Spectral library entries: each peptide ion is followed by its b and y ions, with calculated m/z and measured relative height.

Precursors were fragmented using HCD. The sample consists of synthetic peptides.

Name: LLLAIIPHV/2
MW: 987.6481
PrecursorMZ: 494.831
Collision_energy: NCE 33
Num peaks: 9
227.175 35 b2
255.145 17 y2
340.259 5 b3
352.198 100 y3
411.297 3 b4
465.282 9 y4
578.366 7 y5
649.403 14 y6
762.487 13 y7

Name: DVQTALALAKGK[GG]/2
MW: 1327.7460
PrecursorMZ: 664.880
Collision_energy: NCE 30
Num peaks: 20
215.103 22 b2
261.156 7 y1
318.177 26 y2
343.161 29 b3
444.209 21 b4
446.272 38 y3
515.246 21 b5
517.309 57 y4
557.833 8 y10++
628.330 16 b6
630.393 59 y5
699.367 16 b7
701.430 100 y6
812.451 6 b8
814.515 95 y7
883.488 2 b9
885.552 48 y8
986.599 52 y9
1068.605 2 b11
1114.658 6 y10

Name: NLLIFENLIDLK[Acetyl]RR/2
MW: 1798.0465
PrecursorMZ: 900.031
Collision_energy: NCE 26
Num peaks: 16
175.119 21 y1
228.134 5 b2
341.218 25 b3
454.302 6 b4
535.327 14 y8++
601.371 3 b5
614.410 100 y4
729.925 4 y11++
730.413 5 b6
786.467 4 y12++
844.456 4 b7
957.540 14 b8
1069.648 6 y8
1070.625 6 b9
1185.651 30 b10
1624.942 14 b13

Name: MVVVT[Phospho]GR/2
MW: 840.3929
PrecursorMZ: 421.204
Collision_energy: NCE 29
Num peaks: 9
175.119 23 y1
231.116 90 b2
232.140 35 y2
306.149 8 y5++
330.185 10 b3
413.154 9 y3
512.223 17 y4
611.291 100 y5
710.360 27 y6

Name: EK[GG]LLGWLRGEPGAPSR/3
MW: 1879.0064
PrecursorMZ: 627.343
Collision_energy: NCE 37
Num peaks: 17
175.119 13 y1
243.140 1 b3++
292.661 3 y6++
359.204 5 y3
372.188 6 b2
430.241 2 y4
463.744 6 y9++
485.272 5 b3
487.262 6 y5
520.286 10 y10++
584.315 42 y6
613.325 14 y11++
641.836 97 y12++
698.378 88 y13++
754.920 100 y14++
770.379 13 y8
875.989 2 y15++

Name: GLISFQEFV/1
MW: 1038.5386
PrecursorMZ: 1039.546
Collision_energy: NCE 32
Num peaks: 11
118.086 24 y1
171.113 40 b2
265.155 72 y2
284.197 100 b3
371.229 88 b4
394.197 18 y3
518.297 35 b5
522.256 34 y4
646.356 26 b6
669.324 9 y5
775.398 57 b7

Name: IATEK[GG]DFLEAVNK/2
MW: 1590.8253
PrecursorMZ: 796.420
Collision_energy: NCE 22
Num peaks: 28
147.113 5 y1
185.128 7 b2
261.156 30 y2
286.176 4 b3
360.224 10 y3
415.219 4 b4
431.261 17 y4
560.304 15 y5
589.314 6 y9++
616.812 2 b10++
653.836 9 y10++
657.357 14 b5
673.388 7 y6
704.359 100 y11++
723.367 2 b12++
739.878 26 y12++
772.384 7 b6
820.456 9 y7
919.452 8 b7
935.483 22 y8
1032.536 11 b8
1161.579 14 b9
1177.621 15 y9
1232.616 9 b10
1306.664 6 y10
1331.684 17 b11
1407.711 7 y11
1445.727 4 b12

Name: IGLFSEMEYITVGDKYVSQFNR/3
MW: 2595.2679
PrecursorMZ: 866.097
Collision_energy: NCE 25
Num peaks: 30
171.113 11 b2
175.119 1 y1
284.197 24 b3
431.265 5 b4
521.277 2 y8++
564.289 1 y4
578.791 1 y9++
607.302 5 y10++
647.340 2 b6
651.321 6 y5
656.836 2 y11++
707.360 9 y12++
750.389 5 y6
763.902 7 y13++
778.380 2 b7
845.433 16 y14++
909.955 22 y15++
913.453 4 y7
975.475 33 y16++
1039.996 32 y17++
1041.548 3 y8
1070.486 1 b9
1083.512 100 y18++
1157.046 75 y19++
1213.596 19 y10
1242.099 31 y21++
1312.664 3 y11
1413.712 7 y12
1526.796 3 y13
1689.859 1 y14

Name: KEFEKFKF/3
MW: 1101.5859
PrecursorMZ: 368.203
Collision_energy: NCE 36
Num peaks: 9
166.086 100 y1
258.145 20 b2
294.181 100 y2
405.213 60 b3
423.231 13 y6++
441.250 27 y3
569.345 20 y4
662.351 7 b5
698.387 20 y5

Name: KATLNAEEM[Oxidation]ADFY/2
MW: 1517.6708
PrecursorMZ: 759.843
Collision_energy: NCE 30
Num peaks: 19
182.081 53 y1
200.139 8 b2
301.187 10 b3
329.150 75 y2
414.271 20 b4
429.222 15 b8++
444.177 4 y3
502.740 37 b9++
528.314 12 b5
538.258 12 b10++
595.772 18 b11++
599.351 23 b6
669.306 4 b12++
728.394 38 b7
857.436 45 b8
1004.472 17 b9
1075.509 16 b10
1190.536 100 b11
1337.604 7 b12

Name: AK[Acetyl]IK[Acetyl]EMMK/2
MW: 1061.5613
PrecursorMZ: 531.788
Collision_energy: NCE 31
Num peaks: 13
147.113 12 y1
242.150 63 b2
278.153 10 y2
355.234 6 b3
409.194 13 y3
411.217 3 y6++
496.269 15 y7++
538.236 15 y4
654.382 3 b5
708.342 52 y5
785.423 3 b6
821.426 100 y6
991.531 3 y7

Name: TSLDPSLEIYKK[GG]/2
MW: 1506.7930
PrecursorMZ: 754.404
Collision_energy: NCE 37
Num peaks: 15
189.087 69 b2
261.156 58 y1
302.171 5 b3
389.251 100 y2
417.198 19 b4
514.251 4 b5
546.308 10 y8++
552.314 89 y3
665.398 35 y4
714.367 2 b7
794.441 28 y5
907.525 17 y6
994.557 23 y7
1091.609 49 y8
1206.636 8 y9

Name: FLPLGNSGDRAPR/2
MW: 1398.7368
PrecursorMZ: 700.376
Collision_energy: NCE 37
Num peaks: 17
175.119 14 y1
261.160 11 b2
272.172 8 y2
343.209 11 y3
358.213 4 b3
379.699 2 y7++
465.231 8 y9++
499.310 25 y4
521.773 3 y10++
570.299 100 y11++
626.841 12 y12++
671.358 2 y6
758.390 2 y7
872.433 2 y8
929.455 6 y9
1042.539 4 y10
1139.592 12 y11